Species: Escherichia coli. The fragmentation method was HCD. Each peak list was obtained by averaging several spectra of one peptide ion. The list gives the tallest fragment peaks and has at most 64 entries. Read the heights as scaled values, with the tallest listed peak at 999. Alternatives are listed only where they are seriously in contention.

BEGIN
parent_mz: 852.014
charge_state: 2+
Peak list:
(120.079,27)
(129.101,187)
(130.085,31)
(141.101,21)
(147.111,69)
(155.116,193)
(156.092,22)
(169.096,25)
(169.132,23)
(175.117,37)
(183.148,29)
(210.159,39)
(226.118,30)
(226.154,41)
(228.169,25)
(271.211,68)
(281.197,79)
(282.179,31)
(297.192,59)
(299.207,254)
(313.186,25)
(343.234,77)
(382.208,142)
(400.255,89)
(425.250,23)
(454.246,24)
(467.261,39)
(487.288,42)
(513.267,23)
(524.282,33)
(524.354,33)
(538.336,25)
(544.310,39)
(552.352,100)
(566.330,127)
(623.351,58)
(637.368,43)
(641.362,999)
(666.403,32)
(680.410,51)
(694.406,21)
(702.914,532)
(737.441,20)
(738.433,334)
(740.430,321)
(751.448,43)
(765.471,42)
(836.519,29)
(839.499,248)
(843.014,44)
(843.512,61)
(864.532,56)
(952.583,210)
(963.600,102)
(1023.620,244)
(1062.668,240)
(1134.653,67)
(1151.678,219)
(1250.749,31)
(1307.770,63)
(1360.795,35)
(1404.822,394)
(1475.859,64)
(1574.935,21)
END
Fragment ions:
147.111	y1 +K
343.234	y3 +PV
400.255	y4 +G
487.288	y5 +S
544.310	y6 +G
641.362	y7 +P
740.430	y8 +V
839.499	y9 +V
952.583	y10 +L
1023.620	y11 +A
1151.678	y12 +Q
1250.749	y13 +V
1307.770	y14 +G
1404.822	y15 +P
702.914	y15^2
1475.859	y16 +A
738.433	y16^2
1574.935	y17 +V
228.169	b2 +KV
299.207	b3 +A
552.352	b6 +PGV
680.410	b7 +Q
751.448	b8 +A
864.532	b9 +L
963.600	b10 +V
1062.668	b11 +V
1360.795	b15
129.101	y1-H2O
130.085	y1-NH3
623.351	y7-H2O
1134.653	y12-NH3
694.406	y15-NH3^2
210.159	b2-H2O
281.197	b3-H2O
282.179	b3-NH3
271.211	a3
524.354	a6
843.014	precursor-H2O^2
141.101	int. AP-CO
169.096	int. AP
226.118	int. APG
313.186	int. QAL
382.208	int. PGVQ
566.330	int. PGVQAL
843.512	precursor-H2O^2 13C
Peptide call: KVAPGVQALVVPGSGPVK
Estimated confidence: secure, 99%
Molecular formula: C78H135N21O21
Matched intensity: 89%
Protein's organism: Escherichia coli